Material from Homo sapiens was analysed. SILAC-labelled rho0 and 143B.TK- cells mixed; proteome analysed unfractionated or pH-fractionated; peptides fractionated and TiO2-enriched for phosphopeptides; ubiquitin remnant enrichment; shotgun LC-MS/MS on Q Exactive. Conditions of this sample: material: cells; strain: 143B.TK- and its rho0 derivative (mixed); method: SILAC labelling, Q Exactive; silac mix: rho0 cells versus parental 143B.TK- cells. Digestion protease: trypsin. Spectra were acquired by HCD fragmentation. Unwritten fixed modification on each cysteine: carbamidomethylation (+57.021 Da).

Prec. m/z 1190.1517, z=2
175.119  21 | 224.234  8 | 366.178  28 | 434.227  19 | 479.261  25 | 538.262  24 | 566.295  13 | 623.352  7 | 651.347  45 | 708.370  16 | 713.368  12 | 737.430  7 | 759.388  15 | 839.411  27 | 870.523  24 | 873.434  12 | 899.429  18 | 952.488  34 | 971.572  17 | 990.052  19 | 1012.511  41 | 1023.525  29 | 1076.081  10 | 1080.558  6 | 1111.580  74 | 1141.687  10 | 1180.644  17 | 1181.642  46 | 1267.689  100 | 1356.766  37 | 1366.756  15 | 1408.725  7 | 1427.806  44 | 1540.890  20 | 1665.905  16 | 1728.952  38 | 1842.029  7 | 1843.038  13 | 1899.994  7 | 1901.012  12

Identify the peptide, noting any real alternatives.
TLADHLGMIAGGTGITPMLQLIR [confident]

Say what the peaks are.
{"175.119": "y1", "870.523": "y7", "971.572": "y8", "1141.687": "y10", "1356.766": "y13", "1427.806": "y14", "1540.890": "y15", "1728.952": "y17", "1842.029": "y18", "990.052": "y19++", "538.262": "b5", "651.347": "b6", "708.370": "b7", "839.411": "b8", "952.488": "b9", "1023.525": "b10", "1080.558": "b11", "1408.725": "b15", "623.352": "a6", "1181.642": "precursor-NH3++", "366.178": "DHL internal", "1843.038": "y18 isotope"}

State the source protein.
NADH-cytochrome b5 reductase 2 (CYB5R2, Q6BCY4), residues 145 to 167.

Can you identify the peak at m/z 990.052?
The ion y19++ accounts for m/z 990.052: the last 19 residues (HLGMIAGGTGITPMLQLIR), charge 2+.

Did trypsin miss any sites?
Zero.